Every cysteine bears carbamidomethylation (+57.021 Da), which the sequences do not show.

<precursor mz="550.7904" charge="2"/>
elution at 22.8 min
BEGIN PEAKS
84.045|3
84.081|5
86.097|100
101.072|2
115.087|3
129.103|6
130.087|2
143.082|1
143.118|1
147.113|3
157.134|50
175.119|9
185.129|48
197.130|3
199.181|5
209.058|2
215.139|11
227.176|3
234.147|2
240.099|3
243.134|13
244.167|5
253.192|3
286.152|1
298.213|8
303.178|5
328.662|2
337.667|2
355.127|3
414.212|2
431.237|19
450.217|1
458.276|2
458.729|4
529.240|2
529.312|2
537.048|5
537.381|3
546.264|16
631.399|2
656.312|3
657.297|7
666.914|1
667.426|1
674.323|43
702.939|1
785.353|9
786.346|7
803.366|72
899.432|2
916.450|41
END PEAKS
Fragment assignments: 84.05 = immonium E-H2O, 86.10 = immonium L/I, 101.07 = immonium Q, 157.13 = a2, 175.12 = y1, 185.13 = b2, 199.18 = int(LI-CO), 215.14 = int(IE-CO), 227.18 = int(LI), 243.13 = int(IE), 286.15 = y2-NH3, 298.21 = b3, 303.18 = y2, 328.66 = y5-H2O++, 337.67 = y5++, 414.21 = y3-NH3, 431.24 = y3, 450.22 = y7-NH3++, 458.73 = y7++, 529.24 = y4-NH3, 546.26 = y4, 656.31 = y5-H2O, 657.30 = y5-NH3, 674.32 = y5, 785.35 = y6-H2O, 786.35 = y6-NH3, 803.37 = y6, 899.43 = y7-NH3, 916.45 = y7
Candidate peptides:
- ALIEQDQQR (99%)
Modifications: none
Formula: C45H77N15O17
Calculated mass: 1099.5622 Da
Mass error: +3.7 ppm
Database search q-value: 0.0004
Stretches of unproven order: A1-L2

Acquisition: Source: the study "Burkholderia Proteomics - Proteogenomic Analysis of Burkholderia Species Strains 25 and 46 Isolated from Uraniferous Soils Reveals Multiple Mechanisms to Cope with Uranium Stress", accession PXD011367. In terms of species, the sample is from Burkholderia sp. H5.7(2011). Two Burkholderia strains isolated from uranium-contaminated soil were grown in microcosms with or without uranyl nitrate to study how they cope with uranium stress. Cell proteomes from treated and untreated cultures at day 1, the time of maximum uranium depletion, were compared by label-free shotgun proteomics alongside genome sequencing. Recorded for this sample: strain: SRS-46; genome: SAMN08567954; material: cells; treatment: untreated (no uranium); dose: 0 µM uranium; time: 1 day; medium: 4 M medium with 0.04% yeast extract. Proteolytic enzyme: trypsin. Which instrument? Q Exactive.